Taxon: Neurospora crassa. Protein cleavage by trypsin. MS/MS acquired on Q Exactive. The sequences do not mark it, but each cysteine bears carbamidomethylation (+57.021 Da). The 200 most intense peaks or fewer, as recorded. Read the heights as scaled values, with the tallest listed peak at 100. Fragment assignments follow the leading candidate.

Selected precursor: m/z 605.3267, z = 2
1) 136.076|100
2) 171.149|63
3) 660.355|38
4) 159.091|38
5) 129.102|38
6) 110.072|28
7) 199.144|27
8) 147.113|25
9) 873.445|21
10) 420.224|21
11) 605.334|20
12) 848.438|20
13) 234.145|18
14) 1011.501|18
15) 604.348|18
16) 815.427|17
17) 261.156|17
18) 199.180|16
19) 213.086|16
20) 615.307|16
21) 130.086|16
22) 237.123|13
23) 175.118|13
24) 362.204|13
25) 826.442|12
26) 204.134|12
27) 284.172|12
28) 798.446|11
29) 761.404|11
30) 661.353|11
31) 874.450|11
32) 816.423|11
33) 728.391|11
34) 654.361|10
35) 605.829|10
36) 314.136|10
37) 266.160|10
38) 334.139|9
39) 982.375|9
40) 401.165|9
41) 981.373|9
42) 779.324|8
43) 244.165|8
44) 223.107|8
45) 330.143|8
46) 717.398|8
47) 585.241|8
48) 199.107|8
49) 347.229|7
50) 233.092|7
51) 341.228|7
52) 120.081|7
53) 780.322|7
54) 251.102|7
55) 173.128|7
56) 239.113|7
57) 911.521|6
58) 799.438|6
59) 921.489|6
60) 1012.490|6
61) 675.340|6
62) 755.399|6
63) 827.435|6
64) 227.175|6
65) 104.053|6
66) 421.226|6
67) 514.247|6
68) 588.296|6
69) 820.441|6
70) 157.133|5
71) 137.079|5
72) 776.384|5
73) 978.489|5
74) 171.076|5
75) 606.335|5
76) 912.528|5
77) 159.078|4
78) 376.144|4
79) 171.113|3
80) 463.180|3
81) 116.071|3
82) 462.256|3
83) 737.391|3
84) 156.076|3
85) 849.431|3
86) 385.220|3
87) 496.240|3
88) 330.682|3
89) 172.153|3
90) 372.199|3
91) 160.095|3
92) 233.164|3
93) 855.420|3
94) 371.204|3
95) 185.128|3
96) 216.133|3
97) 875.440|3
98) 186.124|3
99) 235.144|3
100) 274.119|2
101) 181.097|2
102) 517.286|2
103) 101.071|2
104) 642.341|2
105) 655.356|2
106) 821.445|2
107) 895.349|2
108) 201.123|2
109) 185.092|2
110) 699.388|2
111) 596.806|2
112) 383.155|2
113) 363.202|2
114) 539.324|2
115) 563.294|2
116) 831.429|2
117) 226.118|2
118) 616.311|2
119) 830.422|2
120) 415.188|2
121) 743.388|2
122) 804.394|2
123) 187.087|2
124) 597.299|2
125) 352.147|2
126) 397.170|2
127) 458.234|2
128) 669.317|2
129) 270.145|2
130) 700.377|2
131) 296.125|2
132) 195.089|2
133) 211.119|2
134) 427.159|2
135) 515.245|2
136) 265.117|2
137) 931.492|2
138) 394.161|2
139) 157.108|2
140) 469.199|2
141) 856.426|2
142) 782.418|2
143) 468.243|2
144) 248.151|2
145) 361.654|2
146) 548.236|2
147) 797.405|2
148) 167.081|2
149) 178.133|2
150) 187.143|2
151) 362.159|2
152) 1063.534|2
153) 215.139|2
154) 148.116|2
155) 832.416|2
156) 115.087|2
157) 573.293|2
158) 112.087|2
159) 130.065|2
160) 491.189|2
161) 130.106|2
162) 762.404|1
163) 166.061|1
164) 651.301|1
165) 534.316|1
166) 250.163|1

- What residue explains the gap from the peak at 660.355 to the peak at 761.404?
  Observed 101.049, residue mass 101.048, matched to threonine (T).

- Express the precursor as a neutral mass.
  Taking the proton mass 1.00728 off the m/z and then multiplying by 2 gives 1208.639 Da.

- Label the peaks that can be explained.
  147.113 is y(1)+ +K, 347.229 is y(3)+ +SL, 462.256 is y(4)+ +D, 660.355 is y(6)+ +PT, 330.682 is y(6)++, 761.404 is y(7)+ +T, 848.438 is y(8)+ +S, 1011.501 is y(9)+ +Y, 199.144 is b(2)+ +VV, 362.204 is b(3)+ +Y, 1063.534 is b(10)+, 129.102 is y(1)-H2O+, 130.086 is y(1)-NH3+, 642.341 is y(6)-H2O+, 743.388 is y(7)-H2O+, 372.199 is y(7)-H2O++, 830.422 is y(8)-H2O+, 171.149 is a(2)+, 596.806 is precursor-NH3++, 296.125 is int PTD-H2O, 314.136 is int PTD, 401.165 is int PTDS, 514.247 is int PTDSL, 136.076 is imm Y, 130.106 is y(1)-H2O+ isotope, 137.079 is imm Y isotope, 148.116 is y(1)+ isotope, 172.153 is a(2)+ isotope, 661.353 is y(6)+ isotope, 762.404 is y(7)+ isotope, 831.429 is y(8)-H2O+ isotope

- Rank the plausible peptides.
  VVYSTPTDSLK, 0.90